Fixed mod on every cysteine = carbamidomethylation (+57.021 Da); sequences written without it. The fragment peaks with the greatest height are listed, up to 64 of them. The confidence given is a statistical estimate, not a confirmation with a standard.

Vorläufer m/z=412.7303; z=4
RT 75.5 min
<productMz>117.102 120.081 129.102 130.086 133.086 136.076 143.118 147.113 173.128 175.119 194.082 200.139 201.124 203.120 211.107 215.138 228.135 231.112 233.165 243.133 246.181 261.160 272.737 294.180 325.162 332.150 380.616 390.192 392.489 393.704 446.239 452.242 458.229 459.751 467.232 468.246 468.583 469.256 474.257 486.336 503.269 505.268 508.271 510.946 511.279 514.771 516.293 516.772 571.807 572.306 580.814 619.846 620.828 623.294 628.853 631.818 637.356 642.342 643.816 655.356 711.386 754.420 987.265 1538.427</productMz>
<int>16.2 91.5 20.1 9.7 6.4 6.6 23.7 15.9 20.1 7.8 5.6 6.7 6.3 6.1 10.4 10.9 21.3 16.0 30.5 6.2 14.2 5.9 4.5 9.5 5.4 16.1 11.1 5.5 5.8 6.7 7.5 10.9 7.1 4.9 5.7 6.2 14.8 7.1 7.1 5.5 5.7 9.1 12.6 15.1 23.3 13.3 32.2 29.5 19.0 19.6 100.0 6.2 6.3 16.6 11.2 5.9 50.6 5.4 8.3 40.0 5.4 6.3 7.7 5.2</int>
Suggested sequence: VQFLELNMRRDVK
Estimated confidence: high
Protein's organism: Mus musculus
Marked peaks: {"y(1)": 147.113, "y(2)": 246.181, "y(7) 2+": 459.751, "y(8) 2+": 516.293, "y(9) 2+": 580.814, "y(10) 2+": 637.356, "b(2)": 228.135, "b(11) 3+": 468.246, "y(1)-H2O": 129.102, "y(1)-NH3": 130.086, "y(9)-H2O 2+": 571.807, "y(9)-NH3 2+": 572.306, "b(2)-NH3": 211.107, "a(2)": 200.139, "internal-LE-CO": 215.138, "internal-FL-CO": 233.165, "internal-LE": 243.133, "internal-FL": 261.160, "F immonium": 120.081}

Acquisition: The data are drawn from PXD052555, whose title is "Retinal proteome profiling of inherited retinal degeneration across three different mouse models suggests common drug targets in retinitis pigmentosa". Sample from Mus musculus. Experimental condition: material: retina; genotype: wild type; health: healthy; time: postnatal day 38; setting: dark rearing to postnatal day 28, then cyclic light rearing for 9 days; sex: female. Enzymatic digestion was performed using trypsin. Which instrument and fragmentation? Q Exactive and HCD.